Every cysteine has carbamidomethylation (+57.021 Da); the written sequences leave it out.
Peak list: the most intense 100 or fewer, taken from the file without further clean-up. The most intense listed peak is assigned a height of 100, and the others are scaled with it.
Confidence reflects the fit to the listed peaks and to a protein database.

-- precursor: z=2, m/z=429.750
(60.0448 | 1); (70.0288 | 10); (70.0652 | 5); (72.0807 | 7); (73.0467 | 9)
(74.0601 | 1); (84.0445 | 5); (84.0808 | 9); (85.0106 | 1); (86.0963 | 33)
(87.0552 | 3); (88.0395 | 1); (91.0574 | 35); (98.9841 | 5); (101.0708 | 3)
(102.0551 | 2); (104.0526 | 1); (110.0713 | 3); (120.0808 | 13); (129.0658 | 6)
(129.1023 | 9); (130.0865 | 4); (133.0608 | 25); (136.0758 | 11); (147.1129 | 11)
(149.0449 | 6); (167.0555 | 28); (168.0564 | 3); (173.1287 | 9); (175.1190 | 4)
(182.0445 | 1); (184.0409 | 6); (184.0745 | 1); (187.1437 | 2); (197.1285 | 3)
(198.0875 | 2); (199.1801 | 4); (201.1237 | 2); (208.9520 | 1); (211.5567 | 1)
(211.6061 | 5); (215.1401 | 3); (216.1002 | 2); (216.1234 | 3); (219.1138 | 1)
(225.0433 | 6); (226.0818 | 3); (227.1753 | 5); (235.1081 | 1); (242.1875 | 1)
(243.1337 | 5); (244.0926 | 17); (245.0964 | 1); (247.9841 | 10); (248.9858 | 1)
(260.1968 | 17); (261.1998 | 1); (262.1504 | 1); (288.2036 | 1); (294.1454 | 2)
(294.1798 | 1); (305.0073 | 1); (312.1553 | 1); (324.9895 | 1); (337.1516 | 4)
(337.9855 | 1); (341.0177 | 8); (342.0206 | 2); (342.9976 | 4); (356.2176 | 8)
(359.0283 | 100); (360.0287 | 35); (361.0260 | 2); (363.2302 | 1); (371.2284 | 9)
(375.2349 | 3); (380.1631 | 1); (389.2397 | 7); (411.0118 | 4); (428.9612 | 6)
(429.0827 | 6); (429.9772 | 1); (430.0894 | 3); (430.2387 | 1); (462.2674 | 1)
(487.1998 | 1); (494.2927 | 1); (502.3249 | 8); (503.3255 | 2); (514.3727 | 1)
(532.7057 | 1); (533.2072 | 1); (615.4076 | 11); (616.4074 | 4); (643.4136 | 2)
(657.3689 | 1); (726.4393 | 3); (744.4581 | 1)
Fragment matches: 147.1129 y1, 260.1968 y2, 389.2397 y3, 502.3249 y4, 615.4076 y5, 244.0926 b2, 129.1023 y1-H2O, 130.0865 y1-NH3, 242.1875 y2-H2O, 371.2284 y3-H2O, 726.4393 y6-H2O, 226.0818 b2-H2O, 87.0552 a1, 216.1002 a2, 356.2176 EIL internal, 84.0445 immonium E-H2O, 84.0808 immonium K-NH3, 86.0963 immonium L/I, 102.0551 immonium E, 245.0964 b2 M+1, 261.1998 y2 M+1, 503.3255 y4 M+1, 616.4074 y5 M+1
Top candidate: NEILELK
Assignment confidence: 98%
Competing matches: none in contention
Molecular formula: C38H67N9O13
Calculated monoisotopic mass: 857.4858 Da
Bond coverage: 5 of 6
Neutral mass: 857.485 Da

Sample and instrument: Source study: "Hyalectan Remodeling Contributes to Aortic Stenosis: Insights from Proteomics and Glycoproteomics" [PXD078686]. The sample originates from Homo sapiens. Conditions of this sample: material: aortic valve leaflet; extract: 4 M guanidine hydrochloride extract (core matrisome), deglycosylated. Protein cleavage by trypsin. The measurements used Q Exactive HF as the mass spectrometer and HCD for fragmentation.